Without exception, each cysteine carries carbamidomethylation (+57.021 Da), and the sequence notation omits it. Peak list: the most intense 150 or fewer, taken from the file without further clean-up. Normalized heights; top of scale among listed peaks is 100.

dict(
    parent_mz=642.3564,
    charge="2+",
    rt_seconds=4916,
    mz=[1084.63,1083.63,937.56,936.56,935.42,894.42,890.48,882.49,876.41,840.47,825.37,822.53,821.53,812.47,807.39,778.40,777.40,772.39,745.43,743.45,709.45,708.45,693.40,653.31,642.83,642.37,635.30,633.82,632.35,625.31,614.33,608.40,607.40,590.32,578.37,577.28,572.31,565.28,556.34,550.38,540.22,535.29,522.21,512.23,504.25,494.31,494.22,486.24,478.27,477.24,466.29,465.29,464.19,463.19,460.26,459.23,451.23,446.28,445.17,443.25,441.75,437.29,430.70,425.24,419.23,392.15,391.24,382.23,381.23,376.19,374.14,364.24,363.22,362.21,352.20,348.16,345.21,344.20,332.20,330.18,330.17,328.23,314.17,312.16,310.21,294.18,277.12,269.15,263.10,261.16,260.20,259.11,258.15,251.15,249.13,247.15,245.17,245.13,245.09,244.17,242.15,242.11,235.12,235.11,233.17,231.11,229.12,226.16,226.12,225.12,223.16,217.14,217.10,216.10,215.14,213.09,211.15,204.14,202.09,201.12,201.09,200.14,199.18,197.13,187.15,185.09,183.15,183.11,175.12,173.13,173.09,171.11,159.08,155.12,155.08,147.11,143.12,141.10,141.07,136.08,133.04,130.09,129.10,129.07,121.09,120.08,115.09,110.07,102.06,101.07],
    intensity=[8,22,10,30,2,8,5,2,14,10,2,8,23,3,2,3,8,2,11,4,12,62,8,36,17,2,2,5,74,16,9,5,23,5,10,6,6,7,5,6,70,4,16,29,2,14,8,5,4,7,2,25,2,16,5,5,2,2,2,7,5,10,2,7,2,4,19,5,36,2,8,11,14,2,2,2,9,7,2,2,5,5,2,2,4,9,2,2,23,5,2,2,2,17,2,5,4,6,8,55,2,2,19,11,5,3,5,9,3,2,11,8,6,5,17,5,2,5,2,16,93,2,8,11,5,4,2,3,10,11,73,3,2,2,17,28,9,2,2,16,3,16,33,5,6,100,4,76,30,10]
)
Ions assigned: 147.11 y1 +K, 244.17 y2 +P, 381.23 y3 +H, 494.31 y4 +I, 607.40 y5 +L, 708.45 y6 +T, 821.53 y7 +I, 936.56 y8 +N[+0.9840], 1083.63 y9 +F, 201.09 b2 +AE, 348.16 b3 +F, 463.19 b4 +N[+0.9840], 129.10 y1-H2O, 130.09 y1-NH3, 226.16 y2-H2O, 363.22 y3-H2O, 445.17 b4-H2O, 772.39 b7-H2O, 173.09 a2, 187.15 int(IT-CO), 197.13 int(IT-H2O), 201.12 int(N[+0.9840]I-CO), 215.14 int(IT), 223.16 int(IH-CO), 229.12 int(N[+0.9840]I), 235.11 int(FN[+0.9840]-CO), 235.12 int(HP), 249.13 int(EF-CO), 251.15 int(IH), 259.11 int(EF-H2O), 263.10 int(FN[+0.9840]), 277.12 int(EF), 310.21 int(ITL-H2O), 312.16 int(N[+0.9840]IT-H2O), 328.23 int(ITL), 330.17 int(N[+0.9840]IT), 364.24 int(LIH), 374.14 int(EFN[+0.9840]-H2O), 376.19 int(FN[+0.9840]I), 392.15 int(EFN[+0.9840]), 443.25 int(N[+0.9840]ITL), 465.29 int(TLIH), 477.24 int(FN[+0.9840]IT), 102.06 imm(E), 110.07 imm(H), 120.08 imm(F), 121.09 imm(F)+i, 202.09 b2+i, 245.17 y2+i, 382.23 y3+i, 464.19 b4+i, 466.29 int(TLIH)+i, 608.40 y5+i, 709.45 y6+i, 822.53 y7+i, 937.56 y8+i, 1084.63 y9+i
Peptide matches:
1. AEFN[+0.9840]ITLIHPK, probability 0.99
Formula: C60H94N14O17; Bond coverage: 9 of 10; Protein: Aminopeptidase N (ANPEP, P15144); Measured neutral mass: 1282.698 Da; Residues whose order the peaks leave open: A1-E2

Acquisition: Origin (species): Homo sapiens. Sample conditions: material: cell-derived extracellular matrix. Digest: trypsin. Method used for fragmentation: HCD.